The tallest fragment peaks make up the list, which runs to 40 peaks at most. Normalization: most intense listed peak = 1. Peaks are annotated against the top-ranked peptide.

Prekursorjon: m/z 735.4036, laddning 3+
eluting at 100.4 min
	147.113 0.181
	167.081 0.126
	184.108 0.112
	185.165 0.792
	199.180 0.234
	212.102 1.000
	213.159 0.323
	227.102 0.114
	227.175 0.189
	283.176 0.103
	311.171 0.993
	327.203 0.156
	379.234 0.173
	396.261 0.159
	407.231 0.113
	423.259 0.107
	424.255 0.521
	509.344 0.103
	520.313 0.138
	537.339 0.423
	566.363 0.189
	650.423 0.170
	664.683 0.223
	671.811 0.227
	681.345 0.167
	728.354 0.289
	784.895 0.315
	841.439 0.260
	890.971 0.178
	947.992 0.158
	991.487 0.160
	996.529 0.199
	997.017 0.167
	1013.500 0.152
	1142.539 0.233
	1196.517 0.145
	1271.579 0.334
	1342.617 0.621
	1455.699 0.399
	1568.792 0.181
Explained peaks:
147.113 y1
184.108 int(PN-CO)
185.165 a2
199.180 int(LL-CO)
212.102 int(PN)
213.159 b2
227.175 int(LL)
311.171 int(PNV)
327.203 int(NVL)
396.261 a4
407.231 b4-NH3
423.259 y3
424.255 b4
537.339 int(PNVLL)
650.423 int(PNVLLI)
664.683 y17+++
671.811 y11++
681.345 y5
728.354 y12++
784.895 y13++
841.439 y14++
890.971 y15++
947.992 y16++
996.529 y17++
1013.500 y8
1142.539 y9
1271.579 y10
1342.617 y11
1455.699 y12
1568.792 y13
Likeliest peptide: VLPNVLLIAEECTKEEYIK [0.99]
Molecular formula: C100H166N22O31S
Calculated monoisotopic mass: 2203.1810 Da
Precursor error: +3.6 ppm
Share of listed intensity explained: 87%
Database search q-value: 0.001
Cleavage: one end was not made by the enzyme
Order taken from the database: V1-L2, C12-K14, Y17-I18

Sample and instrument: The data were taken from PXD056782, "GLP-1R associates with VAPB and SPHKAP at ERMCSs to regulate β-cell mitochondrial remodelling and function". Taxon: Rattus norvegicus. Sample conditions: material: beta cell line (insulinoma cells); extract: anti-FLAG co-immunoprecipitate, on-bead tryptic digest. Protease: trypsin. The peptide ions were fragmented by HCD; the mass spectrometer was Q Exactive.